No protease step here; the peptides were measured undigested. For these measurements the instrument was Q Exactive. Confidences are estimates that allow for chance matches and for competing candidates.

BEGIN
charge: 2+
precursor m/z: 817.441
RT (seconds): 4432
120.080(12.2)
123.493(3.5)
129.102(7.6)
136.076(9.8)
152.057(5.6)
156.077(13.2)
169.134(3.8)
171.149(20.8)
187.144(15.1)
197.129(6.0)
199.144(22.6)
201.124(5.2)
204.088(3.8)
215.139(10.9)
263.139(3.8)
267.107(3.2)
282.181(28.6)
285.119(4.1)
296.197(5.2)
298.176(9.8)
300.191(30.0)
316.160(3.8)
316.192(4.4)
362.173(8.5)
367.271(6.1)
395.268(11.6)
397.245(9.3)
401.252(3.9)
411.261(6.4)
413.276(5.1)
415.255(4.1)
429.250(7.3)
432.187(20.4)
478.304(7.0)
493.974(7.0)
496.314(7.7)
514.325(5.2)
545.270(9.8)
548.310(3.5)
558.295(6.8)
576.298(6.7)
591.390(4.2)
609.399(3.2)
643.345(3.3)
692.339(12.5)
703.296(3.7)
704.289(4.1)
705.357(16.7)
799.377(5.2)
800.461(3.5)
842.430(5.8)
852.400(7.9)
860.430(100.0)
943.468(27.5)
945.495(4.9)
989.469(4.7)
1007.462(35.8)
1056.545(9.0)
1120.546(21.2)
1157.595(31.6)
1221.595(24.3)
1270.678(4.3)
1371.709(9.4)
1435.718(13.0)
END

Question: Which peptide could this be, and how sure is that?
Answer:
1. VVTITIM(ox)PAFIFEH - confident

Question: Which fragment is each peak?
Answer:
120.080  imm. F
156.077  y1
171.149  a2
187.144  int(TI-CO)
197.129  int(TI-H2O)
199.144  b2
201.124  int(VT)
215.139  int(TI)
267.107  y2-H2O
282.181  b3-H2O
285.119  y2
300.191  b3
362.173  int(TIM(ox))
395.268  b4-H2O
413.276  b4
415.255  int(VTIT)
429.250  int(PAFI)
432.187  y3
496.314  b5-H2O
514.325  b5
545.270  y4
609.399  b6-H2O
692.339  y5
705.357  int(PAFIFE)
860.430  y7
943.468  y8-CH4SO
1007.462  y8
1056.545  y9-CH4SO
1120.546  y9
1157.595  y10-CH4SO
1221.595  y10
1270.678  y11-CH4SO
1435.718  y12

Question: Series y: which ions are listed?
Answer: y1, y2, y3, y4, y5, y7, y8, y9, y10 and y12.

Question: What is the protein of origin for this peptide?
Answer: Syntenin-1 (SDCBP, O00560), residues 264 to 277.